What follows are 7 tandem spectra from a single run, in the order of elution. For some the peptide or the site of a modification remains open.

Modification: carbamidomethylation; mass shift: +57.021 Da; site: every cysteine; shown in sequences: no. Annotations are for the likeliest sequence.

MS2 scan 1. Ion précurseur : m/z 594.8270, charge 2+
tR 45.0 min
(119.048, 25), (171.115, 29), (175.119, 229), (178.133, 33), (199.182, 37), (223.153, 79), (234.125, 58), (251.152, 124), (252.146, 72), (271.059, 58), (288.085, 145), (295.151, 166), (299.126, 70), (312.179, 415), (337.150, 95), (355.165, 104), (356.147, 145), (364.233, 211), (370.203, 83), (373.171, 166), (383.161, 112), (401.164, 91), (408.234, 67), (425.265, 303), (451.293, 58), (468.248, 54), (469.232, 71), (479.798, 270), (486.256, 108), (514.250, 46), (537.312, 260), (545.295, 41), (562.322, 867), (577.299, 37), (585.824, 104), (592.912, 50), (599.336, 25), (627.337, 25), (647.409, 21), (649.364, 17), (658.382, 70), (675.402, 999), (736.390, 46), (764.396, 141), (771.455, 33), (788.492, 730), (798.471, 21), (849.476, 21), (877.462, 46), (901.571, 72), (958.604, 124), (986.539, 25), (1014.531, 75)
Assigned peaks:
175.119	y1
312.179	y2
425.265	y3
562.322	y4
675.402	y5
788.492	y6
901.571	y7
451.293	y7++
958.604	y8
479.798	y8++
537.312	y9++
288.085	b3
401.164	b4
514.250	b5
627.337	b6
764.396	b7
877.462	b8
1014.531	b9
295.151	y2-NH3
408.234	y3-NH3
545.295	y4-NH3
658.382	y5-NH3
771.455	y6-NH3
271.059	b3-NH3
383.161	b4-H2O
373.171	a4
486.256	a5
599.336	a6
986.539	a9
585.824	parent-H2O++
171.115	internal-GL
251.152	internal-LH
364.233	internal-LLH
Possible identities:
1) DN[Deamidated]GLLLHIHR	0.99
Monoisotopic mass: 1187.6411 Da; Precursor mass error: -1.4 ppm; Matched intensity: 85%; Observed mass: 1187.639 Da

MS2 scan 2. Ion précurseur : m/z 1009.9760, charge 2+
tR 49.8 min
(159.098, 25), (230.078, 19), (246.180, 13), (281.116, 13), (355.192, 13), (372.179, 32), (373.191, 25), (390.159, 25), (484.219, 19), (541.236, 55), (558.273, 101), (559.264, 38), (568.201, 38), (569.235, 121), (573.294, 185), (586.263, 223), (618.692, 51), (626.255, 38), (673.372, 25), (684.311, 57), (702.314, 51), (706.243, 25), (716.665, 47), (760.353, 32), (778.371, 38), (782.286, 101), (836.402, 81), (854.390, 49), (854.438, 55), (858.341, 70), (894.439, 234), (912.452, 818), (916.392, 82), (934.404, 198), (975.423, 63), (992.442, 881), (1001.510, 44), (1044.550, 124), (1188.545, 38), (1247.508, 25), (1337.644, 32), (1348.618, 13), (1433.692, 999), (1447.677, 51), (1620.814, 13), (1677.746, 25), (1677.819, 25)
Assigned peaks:
246.180	y2
573.294	y5
1044.550	y9
1433.692	y12
230.078	b2
586.263	b5
975.423	b8
569.235	b5-NH3
558.273	a5
373.191	internal-PFQ
Possible identities:
1) NN[Deamidated]LGWPYEPFQVPDDVK	0.45
2) N[Deamidated]NLGWPYEPFQVPDDVK	0.05
3) none of these	0.50
Same sequence; the site is what is uncertain.
Observed mass: 2017.937 Da

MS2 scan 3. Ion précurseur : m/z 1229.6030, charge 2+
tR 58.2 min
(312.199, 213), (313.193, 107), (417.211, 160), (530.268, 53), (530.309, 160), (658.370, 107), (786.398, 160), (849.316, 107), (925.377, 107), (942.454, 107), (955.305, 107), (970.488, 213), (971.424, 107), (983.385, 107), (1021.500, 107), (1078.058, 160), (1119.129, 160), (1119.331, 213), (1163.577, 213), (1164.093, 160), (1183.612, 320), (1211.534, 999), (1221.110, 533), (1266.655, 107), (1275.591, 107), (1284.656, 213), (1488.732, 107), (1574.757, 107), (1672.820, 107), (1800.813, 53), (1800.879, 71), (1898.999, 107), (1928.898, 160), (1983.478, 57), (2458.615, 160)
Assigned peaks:
417.211	y4
786.398	y7
1275.591	y11
1488.732	y13
970.488	b9
1183.612	b11
1284.656	b12
1672.820	b15
1800.879	b16
1928.898	b17
1021.500	b18++
1078.058	b19++
1163.577	b21++
1266.655	b12-H2O
1221.110	parent-NH3++
Possible identities:
1) GRDTLGQEINVTCEVQQLLGNN	0.90
Monoisotopic mass: 2457.1918 Da; Precursor mass error: -0.1 ppm; Matched intensity: 45%; Observed mass: 2457.191 Da; Specificity: one end was not made by the enzyme

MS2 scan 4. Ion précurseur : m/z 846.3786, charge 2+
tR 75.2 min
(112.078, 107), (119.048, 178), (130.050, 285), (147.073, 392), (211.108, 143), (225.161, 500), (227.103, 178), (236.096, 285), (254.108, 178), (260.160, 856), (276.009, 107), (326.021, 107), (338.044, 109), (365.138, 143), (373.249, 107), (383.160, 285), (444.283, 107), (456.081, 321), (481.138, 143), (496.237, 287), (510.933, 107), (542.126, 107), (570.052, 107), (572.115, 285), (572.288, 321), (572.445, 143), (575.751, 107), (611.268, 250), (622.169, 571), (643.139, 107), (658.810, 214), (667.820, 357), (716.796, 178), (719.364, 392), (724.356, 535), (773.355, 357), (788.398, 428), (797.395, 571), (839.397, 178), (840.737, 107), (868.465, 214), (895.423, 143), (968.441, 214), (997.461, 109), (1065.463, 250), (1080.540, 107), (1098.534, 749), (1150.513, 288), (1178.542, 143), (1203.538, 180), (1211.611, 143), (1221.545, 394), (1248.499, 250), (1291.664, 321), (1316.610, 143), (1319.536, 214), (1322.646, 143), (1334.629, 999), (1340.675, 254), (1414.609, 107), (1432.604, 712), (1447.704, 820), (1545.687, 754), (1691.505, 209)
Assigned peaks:
260.160	y2
373.249	y3
444.283	y4
868.465	y8
1098.534	y10
1211.611	y11
1340.675	y12
719.364	y13++
481.138	b4
1248.499	b11
1319.536	b12
1432.604	b13
716.796	b13++
1545.687	b14
773.355	b14++
130.050	y1-NH3
1080.540	y10-H2O
1322.646	y12-H2O
383.160	b4-H3PO4
496.237	b5-H3PO4
1150.513	b11-H3PO4
575.751	b11-H3PO4++
1221.545	b12-H3PO4
611.268	b12-H3PO4++
1334.629	b13-H3PO4
1414.609	b13-H2O
667.820	b13-H3PO4++
1447.704	b14-H3PO4
724.356	b14-H3PO4++
797.395	parent-H3PO4++
227.103	internal-PE
Possible identities:
1) SS[Phospho]PELTETHGEALLQ	0.75
2) S[Phospho]SPELTETHGEALLQ	0.25
Same sequence; the site is what is uncertain.
Observed mass: 1690.743 Da

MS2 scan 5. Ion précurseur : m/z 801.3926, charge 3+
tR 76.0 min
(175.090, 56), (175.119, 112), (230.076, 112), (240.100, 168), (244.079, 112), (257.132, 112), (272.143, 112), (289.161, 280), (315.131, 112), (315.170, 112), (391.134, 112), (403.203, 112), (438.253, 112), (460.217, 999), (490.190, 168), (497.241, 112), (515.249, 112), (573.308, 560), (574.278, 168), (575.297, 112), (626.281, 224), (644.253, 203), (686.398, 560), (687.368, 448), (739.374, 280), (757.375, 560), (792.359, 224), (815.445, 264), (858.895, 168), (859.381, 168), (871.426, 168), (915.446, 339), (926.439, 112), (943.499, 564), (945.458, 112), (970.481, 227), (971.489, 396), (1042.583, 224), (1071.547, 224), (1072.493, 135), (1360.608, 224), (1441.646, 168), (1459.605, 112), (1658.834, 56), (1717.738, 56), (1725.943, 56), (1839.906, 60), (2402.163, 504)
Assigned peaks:
175.119	y1
289.161	y2
403.203	y3
460.217	y4
573.308	y5
686.398	y6
815.445	y7
943.499	y8
1042.583	y9
515.249	b5
757.375	b7
871.426	b8
970.481	b9
1071.547	b10
1360.608	b12
497.241	b5-H2O
626.281	b6-H2O
739.374	b7-H2O
1441.646	b13-H2O
2402.163	parent
315.131	internal-GQE
315.170	internal-NVT
Possible identities:
1) DTLGQEINVTCEVQQ[Deamidated]LLGNNR	0.95
Monoisotopic mass: 2401.1544 Da; Precursor mass error: +0.7 ppm; Matched intensity: 63%; Observed mass: 2401.156 Da

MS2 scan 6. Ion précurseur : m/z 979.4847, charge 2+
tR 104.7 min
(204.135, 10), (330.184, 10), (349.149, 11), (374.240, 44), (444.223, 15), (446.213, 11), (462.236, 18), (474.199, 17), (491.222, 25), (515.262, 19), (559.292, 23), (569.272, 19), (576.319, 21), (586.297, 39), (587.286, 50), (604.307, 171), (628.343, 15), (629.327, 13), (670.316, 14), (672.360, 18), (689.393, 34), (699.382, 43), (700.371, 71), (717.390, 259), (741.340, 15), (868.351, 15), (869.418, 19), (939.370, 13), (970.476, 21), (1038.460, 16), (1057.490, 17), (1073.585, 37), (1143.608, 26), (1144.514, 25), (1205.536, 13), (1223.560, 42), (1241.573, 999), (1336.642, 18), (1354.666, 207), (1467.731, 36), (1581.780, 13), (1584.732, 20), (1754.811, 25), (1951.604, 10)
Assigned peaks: none made
Possible identities: unknown
Observed mass: 1956.955 Da

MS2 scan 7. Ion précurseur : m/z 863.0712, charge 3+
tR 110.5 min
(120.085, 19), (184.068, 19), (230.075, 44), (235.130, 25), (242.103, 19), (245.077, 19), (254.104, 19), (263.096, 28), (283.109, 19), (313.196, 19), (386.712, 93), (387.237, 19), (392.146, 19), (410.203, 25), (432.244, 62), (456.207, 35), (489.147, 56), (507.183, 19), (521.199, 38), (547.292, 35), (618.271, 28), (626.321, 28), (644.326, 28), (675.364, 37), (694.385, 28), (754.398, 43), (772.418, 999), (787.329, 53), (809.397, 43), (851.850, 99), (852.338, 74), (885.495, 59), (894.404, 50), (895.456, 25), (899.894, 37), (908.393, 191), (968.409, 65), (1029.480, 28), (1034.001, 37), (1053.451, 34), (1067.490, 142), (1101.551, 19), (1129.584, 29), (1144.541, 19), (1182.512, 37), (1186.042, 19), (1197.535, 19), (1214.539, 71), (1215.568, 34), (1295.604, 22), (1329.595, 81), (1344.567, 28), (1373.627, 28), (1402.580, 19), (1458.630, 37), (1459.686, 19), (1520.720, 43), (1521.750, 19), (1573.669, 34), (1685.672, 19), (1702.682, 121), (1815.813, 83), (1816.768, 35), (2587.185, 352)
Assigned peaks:
432.244	y4
675.364	y7
772.418	y8
386.712	y8++
885.495	y9
1129.584	y11
1373.627	y13
1520.720	y14
1034.001	y19++
230.075	b2
521.199	b5
968.409	b9
1067.490	b10
1214.539	b11
1329.595	b12
1458.630	b13
1573.669	b14
787.329	b14++
1702.682	b15
851.850	b15++
1815.813	b16
908.393	b16++
754.398	y8-H2O
283.109	b3-H2O
852.338	b8-NH3
1197.535	b11-NH3
1685.672	b15-NH3
899.894	b16-NH3++
2587.185	parent
245.077	internal-DE
392.146	internal-FDE
456.207	internal-PSGVD
489.147	internal-DEDE
Possible identities:
1) NN[Deamidated]AGYPHNVVFDEDEIPSGVDVAK	0.55
2) N[Deamidated]NAGYPHNVVFDEDEIPSGVDVAK	0.40
Same sequence; the site is what is uncertain.
Observed mass: 2586.192 Da

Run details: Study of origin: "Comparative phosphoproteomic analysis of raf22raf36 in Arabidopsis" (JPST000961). The analysed material came from Arabidopsis thaliana. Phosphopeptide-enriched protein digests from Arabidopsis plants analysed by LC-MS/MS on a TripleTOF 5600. enzyme=trypsin. The experiment used TripleTOF 5600 as its mass spectrometer.